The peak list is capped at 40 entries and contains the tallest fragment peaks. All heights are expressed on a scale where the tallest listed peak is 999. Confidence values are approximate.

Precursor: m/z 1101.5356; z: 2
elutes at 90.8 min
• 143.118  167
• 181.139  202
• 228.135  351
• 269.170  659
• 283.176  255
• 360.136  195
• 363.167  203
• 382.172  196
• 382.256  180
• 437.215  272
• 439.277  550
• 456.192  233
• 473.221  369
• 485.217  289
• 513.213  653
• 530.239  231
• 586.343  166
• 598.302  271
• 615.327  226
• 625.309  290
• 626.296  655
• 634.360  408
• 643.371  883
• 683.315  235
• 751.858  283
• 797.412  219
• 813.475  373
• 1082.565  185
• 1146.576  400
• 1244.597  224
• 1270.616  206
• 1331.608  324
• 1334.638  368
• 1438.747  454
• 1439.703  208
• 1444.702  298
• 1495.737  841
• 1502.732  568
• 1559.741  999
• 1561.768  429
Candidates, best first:
1. GIGMGNIGPAGMGM(+15.99)EGIGFGINK(+8.01), probability 98%
PTMs: oxidation on M14 and a heavy SILAC label on K23
Formula: C87[13C]6H152N24[15N]2O29S3
Calculated mass: 2201.0523 Da
Error: +2.0 ppm
Bond coverage: 13 of 22
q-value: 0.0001
Protein: Heterogeneous nuclear ribonucleoprotein M (HNRNPM, P52272)
Position in protein: 323-345
Order taken from the database: G1-G3, M4-N6, G11-M12, G13-E15, G16-I17, N22-K23
Labelled peaks: 1559.741 -> y16, 643.371 -> y6, 269.170 -> y2, 626.296 -> b7-NH3, 513.213 -> b6-NH3, 1502.732 -> y15, 439.277 -> y4, 1146.576 -> y11, 813.475 -> y8, 1334.638 -> y13, 228.135 -> b3, 625.309 -> b7-H2O, 751.858 -> y15 2+, 683.315 -> b8-NH3, 530.239 -> b6, 797.412 -> b9, 360.136 -> int(GMGN), 382.256 -> y3, 143.118 -> a2, 586.343 -> y5

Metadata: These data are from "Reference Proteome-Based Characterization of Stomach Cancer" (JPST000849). The sample derives from Homo sapiens. Experimental condition: strain: SNU-1; material: cells; health: stomach cancer; fraction: fraction 7. Proteolysis: trypsin. Tandem mass spectra were obtained on Q Exactive by means of HCD fragmentation.